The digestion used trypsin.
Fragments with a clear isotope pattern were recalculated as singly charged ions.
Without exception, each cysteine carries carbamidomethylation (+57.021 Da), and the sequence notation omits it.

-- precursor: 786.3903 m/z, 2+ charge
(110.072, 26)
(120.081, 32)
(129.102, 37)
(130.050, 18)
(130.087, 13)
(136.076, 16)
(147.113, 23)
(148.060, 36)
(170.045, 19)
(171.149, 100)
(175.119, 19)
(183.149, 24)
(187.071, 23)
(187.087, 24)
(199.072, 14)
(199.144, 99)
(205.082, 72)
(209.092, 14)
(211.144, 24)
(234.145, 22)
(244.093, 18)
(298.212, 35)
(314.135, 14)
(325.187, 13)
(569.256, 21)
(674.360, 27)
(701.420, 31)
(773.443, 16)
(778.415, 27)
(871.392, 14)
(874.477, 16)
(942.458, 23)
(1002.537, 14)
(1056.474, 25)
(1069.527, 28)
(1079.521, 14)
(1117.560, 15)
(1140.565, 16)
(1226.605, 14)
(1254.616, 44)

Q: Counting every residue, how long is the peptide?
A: The peptide is 15 residues long.

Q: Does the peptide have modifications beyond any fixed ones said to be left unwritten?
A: Modifications to report: none.

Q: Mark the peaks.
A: 110.072 = H immonium, 130.050 = y1-H2O, 136.076 = Y immonium, 148.060 = y1, 171.149 = a2, 187.071 = y2-H2O, 199.144 = b2, 205.082 = y2, 298.212 = b3, 778.415 = b7, 1069.527 = b9, 1140.565 = b10, 1254.616 = b12

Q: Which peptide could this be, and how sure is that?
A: {"VVVVEDHYQAGGLGE": "99%"}

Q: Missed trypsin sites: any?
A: None.

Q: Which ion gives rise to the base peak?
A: The ion at m/z 171.149 is a2, corresponding to the first 2 residues (VV), charge 1+, minus CO.

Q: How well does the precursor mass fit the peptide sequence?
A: Error +2.1 ppm vs. calculated m/z 786.3886.